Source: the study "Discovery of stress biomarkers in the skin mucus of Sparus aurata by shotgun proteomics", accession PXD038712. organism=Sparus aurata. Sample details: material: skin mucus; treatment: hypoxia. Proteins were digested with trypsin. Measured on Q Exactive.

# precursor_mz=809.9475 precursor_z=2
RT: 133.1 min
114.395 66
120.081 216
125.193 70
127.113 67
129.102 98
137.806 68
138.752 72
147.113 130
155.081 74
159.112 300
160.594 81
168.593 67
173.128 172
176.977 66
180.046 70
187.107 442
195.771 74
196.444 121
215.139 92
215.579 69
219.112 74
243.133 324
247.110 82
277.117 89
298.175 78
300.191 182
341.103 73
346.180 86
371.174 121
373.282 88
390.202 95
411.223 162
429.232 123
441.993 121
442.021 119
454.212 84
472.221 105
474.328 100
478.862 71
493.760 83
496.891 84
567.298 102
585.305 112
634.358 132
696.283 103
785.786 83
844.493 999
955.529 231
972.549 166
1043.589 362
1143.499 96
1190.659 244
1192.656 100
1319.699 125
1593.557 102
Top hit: SVIEFAQPLC[+57.0215]TILK
Chance of being right: 99%
Calculated mass: 1617.8800 Da | Precursor mass error: +0.3 ppm | Explained intensity: 66% | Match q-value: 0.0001 | Species: Sparus aurata | Precursor neutral mass: 1617.880 Da
Peak assignments: y1 = 147.113 | y3 = 373.282 | y4 = 474.328 | y5 = 634.358 | y7 = 844.493 | y8 = 972.549 | y9 = 1043.589 | y10 = 1190.659 | y11 = 1319.699 | b2 = 187.107 | b3 = 300.191 | b4 = 429.232 | y1-H2O = 129.102 | y8-NH3 = 955.529 | b4-H2O = 411.223 | a2 = 159.112 | TI internal = 215.139 | FA internal = 219.112 | IE internal = 243.133 | EF internal = 277.117 | PLC[+57.0215] internal = 371.174 | IEF internal = 390.202 | PLC[+57.0215]T internal = 472.221 | PLC[+57.0215]TI internal = 585.305 | Imm-F = 120.081